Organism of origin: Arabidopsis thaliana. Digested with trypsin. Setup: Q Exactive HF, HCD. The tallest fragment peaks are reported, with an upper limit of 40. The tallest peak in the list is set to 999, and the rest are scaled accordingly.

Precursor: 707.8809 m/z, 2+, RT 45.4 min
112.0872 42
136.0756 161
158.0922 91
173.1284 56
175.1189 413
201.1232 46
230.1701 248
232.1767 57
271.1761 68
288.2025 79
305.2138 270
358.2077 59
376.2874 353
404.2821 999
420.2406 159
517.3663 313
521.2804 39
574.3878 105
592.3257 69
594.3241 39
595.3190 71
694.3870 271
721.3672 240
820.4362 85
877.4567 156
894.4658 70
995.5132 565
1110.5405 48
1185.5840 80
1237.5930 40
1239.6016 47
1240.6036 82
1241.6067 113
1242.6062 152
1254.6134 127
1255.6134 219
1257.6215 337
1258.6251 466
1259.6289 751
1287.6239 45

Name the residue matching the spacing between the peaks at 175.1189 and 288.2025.
The observed gap, 113.0836, agrees with the residue mass of leucine or isoleucine (L/I), 113.0841.

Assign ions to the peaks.
y9 at 995.5132; y1 at 175.1189; y6 at 694.3870; cleaved tag at 305.2138; b4 at 721.3672; imm(Y) at 136.0756; b1 at 420.2406; b6 at 877.4567; y1-17 at 158.0922; b5 at 820.4362; y2 at 288.2025; y5 at 595.3190; y8 at 894.4658; b3 at 592.3257; y2-17 at 271.1761; y3-17 at 358.2077; imm(R-17) at 112.0872

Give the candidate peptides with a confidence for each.
1. [TMTpro]-DTAEVGYSLR	confident, 99%

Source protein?
Peptidyl-prolyl cis-trans isomerase CYP28, chloroplastic (CYP28, O65220), residues 131 to 140 (not unique: other genes encoding it, 3).

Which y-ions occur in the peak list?
y1, y2, y5, y6, y8 and y9.

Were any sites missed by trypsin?
None were missed.